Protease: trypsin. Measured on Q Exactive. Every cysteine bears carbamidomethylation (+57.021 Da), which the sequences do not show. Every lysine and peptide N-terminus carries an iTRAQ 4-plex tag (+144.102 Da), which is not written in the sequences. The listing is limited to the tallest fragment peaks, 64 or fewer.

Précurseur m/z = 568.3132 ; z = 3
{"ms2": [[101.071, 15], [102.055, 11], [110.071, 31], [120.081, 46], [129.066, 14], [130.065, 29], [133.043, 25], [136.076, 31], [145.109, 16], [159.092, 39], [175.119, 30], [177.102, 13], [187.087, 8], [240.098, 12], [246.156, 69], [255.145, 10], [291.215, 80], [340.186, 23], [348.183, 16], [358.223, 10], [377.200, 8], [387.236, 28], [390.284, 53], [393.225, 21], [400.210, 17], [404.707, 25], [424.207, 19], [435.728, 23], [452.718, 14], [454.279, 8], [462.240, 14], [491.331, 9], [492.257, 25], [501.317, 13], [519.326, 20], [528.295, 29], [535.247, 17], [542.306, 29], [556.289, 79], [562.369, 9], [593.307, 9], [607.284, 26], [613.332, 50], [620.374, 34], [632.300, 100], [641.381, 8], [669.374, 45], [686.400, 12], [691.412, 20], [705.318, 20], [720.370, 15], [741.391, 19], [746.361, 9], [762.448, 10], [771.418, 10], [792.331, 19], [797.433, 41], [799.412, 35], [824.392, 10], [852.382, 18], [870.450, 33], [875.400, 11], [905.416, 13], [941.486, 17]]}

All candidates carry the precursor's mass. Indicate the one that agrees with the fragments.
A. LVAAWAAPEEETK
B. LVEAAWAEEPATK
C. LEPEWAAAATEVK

Candidate C.

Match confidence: 0.99
Marked peaks:
| m/z | ion |
|---|---|
| 291.215 | y1 |
| 390.284 | y2 |
| 613.332 | b4 |
| 159.092 | Imm-W |
| 799.412 | b5 |
| 620.374 | y4 |
| 870.450 | b6 |
| 387.236 | b2 |
| 519.326 | y3 |
| 691.412 | y5 |
| 941.486 | b7 |
| 145.109 | whole tag |
| 501.317 | y3-H2O |
| 102.055 | Imm-E |
| 771.418 | a5 |
| 762.448 | y6 |